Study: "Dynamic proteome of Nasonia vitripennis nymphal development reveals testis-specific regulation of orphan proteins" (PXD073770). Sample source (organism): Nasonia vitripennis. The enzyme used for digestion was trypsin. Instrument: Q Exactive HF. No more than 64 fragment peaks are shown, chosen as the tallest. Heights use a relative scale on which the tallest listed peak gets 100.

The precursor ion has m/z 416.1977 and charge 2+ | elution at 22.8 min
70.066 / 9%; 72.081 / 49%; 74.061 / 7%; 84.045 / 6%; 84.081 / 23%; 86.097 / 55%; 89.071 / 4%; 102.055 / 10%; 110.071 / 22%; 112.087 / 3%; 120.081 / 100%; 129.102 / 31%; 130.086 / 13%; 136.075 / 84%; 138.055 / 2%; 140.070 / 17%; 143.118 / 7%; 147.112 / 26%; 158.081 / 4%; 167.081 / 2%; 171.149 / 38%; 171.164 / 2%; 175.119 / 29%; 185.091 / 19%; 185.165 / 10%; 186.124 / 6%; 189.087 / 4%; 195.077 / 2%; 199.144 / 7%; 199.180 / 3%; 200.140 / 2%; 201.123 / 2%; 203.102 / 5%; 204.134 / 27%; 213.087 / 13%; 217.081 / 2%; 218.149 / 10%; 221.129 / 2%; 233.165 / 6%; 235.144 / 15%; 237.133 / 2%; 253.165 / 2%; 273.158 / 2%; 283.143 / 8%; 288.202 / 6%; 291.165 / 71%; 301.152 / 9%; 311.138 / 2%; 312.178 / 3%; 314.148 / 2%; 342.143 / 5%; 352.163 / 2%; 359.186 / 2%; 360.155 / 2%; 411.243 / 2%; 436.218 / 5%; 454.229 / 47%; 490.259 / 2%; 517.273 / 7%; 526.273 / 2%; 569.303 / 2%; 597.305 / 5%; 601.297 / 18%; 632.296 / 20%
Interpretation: ETFYSGK [99%]
Modifications: none
Mass error: -0.2 ppm
From protein: Aldehyde dehydrogenase domain-containing protein (100113596, A0A7M7QFQ1)
Measured neutral mass: 830.381 Da
Residues whose order the peaks leave open: E1-T2
Fragment assignments: 147.112 = y_1+ | 204.134 = y_2+ | 291.165 = y_3+ | 454.229 = y_4+ | 601.297 = y_5+ | 301.152 = y_5++ | 129.102 = y_1-H2O+ | 130.086 = y_1-NH3+ | 186.124 = y_2-H2O+ | 273.158 = y_3-H2O+ | 436.218 = y_4-H2O+ | 213.087 = b_2-H2O+ | 360.155 = b_3-H2O+ | 102.055 = a_1+ | 203.102 = a_2+ | 283.143 = int FY-CO | 311.138 = int FY | 74.061 = Imm-T | 84.045 = Imm-E-H2O | 84.081 = Imm-K-NH3 | 120.081 = Imm-F | 136.075 = Imm-Y